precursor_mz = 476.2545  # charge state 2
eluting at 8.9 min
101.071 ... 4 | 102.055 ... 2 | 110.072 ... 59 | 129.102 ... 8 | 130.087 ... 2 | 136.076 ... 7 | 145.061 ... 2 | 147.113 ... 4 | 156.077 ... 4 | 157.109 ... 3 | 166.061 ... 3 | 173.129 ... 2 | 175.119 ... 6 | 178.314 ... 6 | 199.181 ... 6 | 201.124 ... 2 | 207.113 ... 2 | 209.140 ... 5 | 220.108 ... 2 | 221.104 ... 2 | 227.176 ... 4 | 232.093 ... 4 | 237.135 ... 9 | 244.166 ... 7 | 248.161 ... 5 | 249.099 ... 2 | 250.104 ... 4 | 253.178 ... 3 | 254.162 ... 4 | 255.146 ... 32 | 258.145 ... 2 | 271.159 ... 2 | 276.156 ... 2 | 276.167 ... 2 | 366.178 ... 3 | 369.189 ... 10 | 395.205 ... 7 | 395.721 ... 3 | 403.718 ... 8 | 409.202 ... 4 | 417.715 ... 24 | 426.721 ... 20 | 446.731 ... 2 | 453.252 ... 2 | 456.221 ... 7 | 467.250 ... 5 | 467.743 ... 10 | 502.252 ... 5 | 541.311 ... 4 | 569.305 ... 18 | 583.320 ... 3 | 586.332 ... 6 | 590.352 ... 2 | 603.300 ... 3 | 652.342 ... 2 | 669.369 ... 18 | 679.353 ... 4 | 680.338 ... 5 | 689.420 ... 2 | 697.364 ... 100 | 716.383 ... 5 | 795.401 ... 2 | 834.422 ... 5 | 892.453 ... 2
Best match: RPDSLQHV (0.99)
Calculated monoisotopic mass: 950.4934 Da | Precursor error: +1.1 ppm | Matched intensity: 67% | Bonds covered: 7 of 7 | Source protein: Complement factor D (CFD, P00746) | Observed mass: 950.494 Da | Termini: one end was not made by the enzyme | Order taken from the database: none
Fragment ions:
101.071 ... 4 = immonium Q | 102.055 ... 2 = ? | 110.072 ... 59 = immonium H | 129.102 ... 8 = ? | 130.087 ... 2 = ? | 136.076 ... 7 = ? | 145.061 ... 2 = ? | 147.113 ... 4 = ? | 156.077 ... 4 = ? | 157.109 ... 3 = ? | 166.061 ... 3 = ? | 173.129 ... 2 = int. SL-CO | 175.119 ... 6 = ? | 178.314 ... 6 = ? | 199.181 ... 6 = ? | 201.124 ... 2 = int. SL | 207.113 ... 2 = ? | 209.140 ... 5 = ? | 220.108 ... 2 = ? | 221.104 ... 2 = ? | 227.176 ... 4 = ? | 232.093 ... 4 = ? | 237.135 ... 9 = b(2)-NH3 | 244.166 ... 7 = ? | 248.161 ... 5 = ? | 249.099 ... 2 = ? | 250.104 ... 4 = ? | 253.178 ... 3 = ? | 254.162 ... 4 = b(2) | 255.146 ... 32 = y(2) | 258.145 ... 2 = ? | 271.159 ... 2 = ? | 276.156 ... 2 = ? | 276.167 ... 2 = ? | 366.178 ... 3 = y(3)-NH3 | 369.189 ... 10 = b(3) | 395.205 ... 7 = ? | 395.721 ... 3 = ? | 403.718 ... 8 = ? | 409.202 ... 4 = b(7)-NH3^2 | 417.715 ... 24 = b(7)^2 | 426.721 ... 20 = ? | 446.731 ... 2 = ? | 453.252 ... 2 = ? | 456.221 ... 7 = b(4) | 467.250 ... 5 = parent-H2O^2 | 467.743 ... 10 = parent-NH3^2 | 502.252 ... 5 = ? | 541.311 ... 4 = a(5) | 569.305 ... 18 = b(5) | 583.320 ... 3 = y(5) | 586.332 ... 6 = ? | 590.352 ... 2 = ? | 603.300 ... 3 = ? | 652.342 ... 2 = ? | 669.369 ... 18 = a(6) | 679.353 ... 4 = b(6)-H2O | 680.338 ... 5 = b(6)-NH3 | 689.420 ... 2 = ? | 697.364 ... 100 = b(6) | 716.383 ... 5 = ? | 795.401 ... 2 = y(7) | 834.422 ... 5 = b(7) | 892.453 ... 2 = ?

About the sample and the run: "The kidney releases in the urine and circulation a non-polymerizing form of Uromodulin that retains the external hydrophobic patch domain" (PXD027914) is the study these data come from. Sample organism: Homo sapiens. Recorded for this sample: method: Orbitrap Fusion Lumos, trypsin digest, EThcD. Protein cleavage by trypsin. Spectra were acquired by HCD fragmentation.